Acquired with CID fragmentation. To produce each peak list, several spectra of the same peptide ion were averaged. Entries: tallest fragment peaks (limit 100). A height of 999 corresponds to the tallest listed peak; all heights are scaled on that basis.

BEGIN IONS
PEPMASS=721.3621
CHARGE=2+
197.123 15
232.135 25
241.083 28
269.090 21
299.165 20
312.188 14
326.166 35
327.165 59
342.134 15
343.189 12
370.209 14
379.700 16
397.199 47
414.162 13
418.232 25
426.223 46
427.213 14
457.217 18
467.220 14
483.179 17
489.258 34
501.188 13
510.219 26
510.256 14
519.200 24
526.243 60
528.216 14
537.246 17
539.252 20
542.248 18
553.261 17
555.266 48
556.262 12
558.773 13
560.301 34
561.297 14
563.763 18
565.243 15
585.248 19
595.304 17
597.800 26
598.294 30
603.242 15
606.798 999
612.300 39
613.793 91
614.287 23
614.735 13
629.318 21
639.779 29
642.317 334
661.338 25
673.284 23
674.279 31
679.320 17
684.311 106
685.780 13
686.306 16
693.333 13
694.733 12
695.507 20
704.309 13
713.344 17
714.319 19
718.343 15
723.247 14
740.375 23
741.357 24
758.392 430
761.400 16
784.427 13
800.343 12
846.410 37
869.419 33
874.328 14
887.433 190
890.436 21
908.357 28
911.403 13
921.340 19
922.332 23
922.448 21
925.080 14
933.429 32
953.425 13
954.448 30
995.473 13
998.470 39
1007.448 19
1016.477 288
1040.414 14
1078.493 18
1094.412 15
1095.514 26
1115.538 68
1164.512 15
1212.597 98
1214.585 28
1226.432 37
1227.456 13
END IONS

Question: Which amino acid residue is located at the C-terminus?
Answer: Residue: lysine (K).

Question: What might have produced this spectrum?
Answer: SAAPVEEPTAAAEAK - almost certain

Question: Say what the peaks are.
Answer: int. PV 197.123, a(4) 299.165, int. PVE 326.166, b(4) 327.165, y(8)²⁺ 379.700, int. APVE 397.199, y(4) 418.232, b(5) 426.223, y(5) 489.258, b(6)-H2O 537.246, b(6) 555.266, b(6) M+1 556.262, y(6) 560.301, y(6) M+1 561.297, y(12)-H2O²⁺ 597.800, y(12)-NH3²⁺ 598.294, y(12)²⁺ 606.798, y(13)²⁺ 642.317, y(7) 661.338, b(7) 684.311, y(8)-H2O 740.375, y(8)-NH3 741.357, y(8) 758.392, y(9)-H2O 869.419, y(9) 887.433, b(10) 953.425, y(10)-H2O 998.470, y(10) 1016.477, b(12) 1095.514, y(11) 1115.538, y(12) 1212.597

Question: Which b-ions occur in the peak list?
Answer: b4, b5, b6, b7, b10 and b12.

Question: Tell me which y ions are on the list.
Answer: y4, y5, y6, y7, y8, y9, y10, y11, y12 and y13.

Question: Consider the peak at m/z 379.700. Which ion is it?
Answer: The peak at m/z 379.700 is the ion y(8)²⁺, which here means the last 8 residues (PTAAAEAK), charge 2+.

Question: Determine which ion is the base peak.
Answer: The ion observed at m/z 606.798 is y(12)²⁺. It represents the last 12 residues (PVEEPTAAAEAK), charge 2+.